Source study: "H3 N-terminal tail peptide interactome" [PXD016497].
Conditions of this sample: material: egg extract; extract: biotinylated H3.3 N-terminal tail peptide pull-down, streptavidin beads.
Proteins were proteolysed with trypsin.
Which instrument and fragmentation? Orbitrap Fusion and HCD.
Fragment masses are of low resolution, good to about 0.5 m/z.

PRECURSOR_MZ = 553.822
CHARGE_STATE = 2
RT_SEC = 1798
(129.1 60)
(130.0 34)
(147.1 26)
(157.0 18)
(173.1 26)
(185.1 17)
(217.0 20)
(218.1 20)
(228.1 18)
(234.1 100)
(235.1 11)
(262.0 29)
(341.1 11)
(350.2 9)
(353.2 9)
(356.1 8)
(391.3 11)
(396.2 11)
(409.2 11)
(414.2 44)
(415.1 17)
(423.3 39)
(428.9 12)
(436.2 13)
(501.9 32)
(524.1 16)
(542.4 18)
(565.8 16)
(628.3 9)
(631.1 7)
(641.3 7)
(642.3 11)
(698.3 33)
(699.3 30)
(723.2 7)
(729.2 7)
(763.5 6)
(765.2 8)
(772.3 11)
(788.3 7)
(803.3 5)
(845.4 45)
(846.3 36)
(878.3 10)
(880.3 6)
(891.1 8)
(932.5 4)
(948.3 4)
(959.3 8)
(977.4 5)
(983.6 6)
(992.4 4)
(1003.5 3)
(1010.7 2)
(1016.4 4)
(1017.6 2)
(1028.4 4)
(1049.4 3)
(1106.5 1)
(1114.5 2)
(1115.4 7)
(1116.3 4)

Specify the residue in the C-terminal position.
K (lysine).

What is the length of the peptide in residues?
10 residues.

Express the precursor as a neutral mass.
In daltons, 1105.629, from (m/z − 1.00728) × 2.

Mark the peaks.
234.1 is a2, 129.1 is y1-H2O, 845.4 is y8, 414.2 is y4, 423.3 is y8++, 698.3 is y7, 262.0 is b2, 147.1 is y1, 218.1 is y2, 542.4 is y5, 415.1 is y4 isotope, 772.3 is b7-H2O, 409.2 is b3, 396.2 is y4-H2O, 350.2 is y7++, 641.3 is y6, 932.5 is a9, 992.4 is y9

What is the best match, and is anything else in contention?
NFFGVKPVAK
Certainty: firm, 99%
Alternatives: none

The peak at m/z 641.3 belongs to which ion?
m/z 641.3 is identified as y6, representing the last 6 residues (VKPVAK), charge 1+.

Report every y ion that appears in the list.
y1, y2, y4, y5, y6, y7, y8 and y9.